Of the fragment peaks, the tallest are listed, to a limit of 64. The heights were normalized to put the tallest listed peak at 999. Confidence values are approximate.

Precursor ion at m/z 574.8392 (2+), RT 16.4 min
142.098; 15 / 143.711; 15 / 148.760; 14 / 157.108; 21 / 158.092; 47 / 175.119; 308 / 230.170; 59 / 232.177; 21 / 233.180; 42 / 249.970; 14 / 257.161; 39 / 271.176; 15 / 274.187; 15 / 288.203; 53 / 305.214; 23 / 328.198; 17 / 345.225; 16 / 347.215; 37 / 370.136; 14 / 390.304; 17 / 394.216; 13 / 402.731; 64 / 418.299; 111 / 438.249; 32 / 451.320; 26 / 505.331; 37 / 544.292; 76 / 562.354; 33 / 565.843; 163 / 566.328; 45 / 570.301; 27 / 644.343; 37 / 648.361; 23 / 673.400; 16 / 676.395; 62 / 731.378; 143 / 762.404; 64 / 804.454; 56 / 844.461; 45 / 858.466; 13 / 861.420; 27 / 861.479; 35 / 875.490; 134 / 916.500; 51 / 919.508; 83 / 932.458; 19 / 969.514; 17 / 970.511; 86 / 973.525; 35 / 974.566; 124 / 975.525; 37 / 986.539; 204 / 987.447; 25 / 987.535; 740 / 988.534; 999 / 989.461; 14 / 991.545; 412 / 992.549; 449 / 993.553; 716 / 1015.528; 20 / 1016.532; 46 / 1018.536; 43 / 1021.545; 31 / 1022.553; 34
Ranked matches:
1) [+304.2071]-LSGNQAVR	99%
Modified residues: a TMTpro tag on the N-terminus
Chemical formula: C42[13C]7H86N14[15N]2O15
Cleavages seen: 7 of 7
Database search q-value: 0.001
Termini: one end was not made by the enzyme
Assignments: 157.108 -> y1-H2O, 158.092 -> y1-NH3, 175.119 -> y1, 257.161 -> y2-NH3, 274.187 -> y2, 305.214 -> whole tag, 328.198 -> y3-NH3, 345.225 -> y3, 390.304 -> a1, 418.299 -> b1, 505.331 -> b2, 562.354 -> b3, 566.328 -> p-NH3++, 570.301 -> y5-NH3, 644.343 -> y6, 676.395 -> b4, 731.378 -> y7, 804.454 -> b5, 858.466 -> b6-NH3, 875.490 -> b6, 974.566 -> b7

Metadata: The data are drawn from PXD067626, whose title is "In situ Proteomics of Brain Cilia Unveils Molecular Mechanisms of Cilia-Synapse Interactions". Organism of origin: Mus musculus. The digest was prepared with trypsin. Fragmentation was carried out by HCD.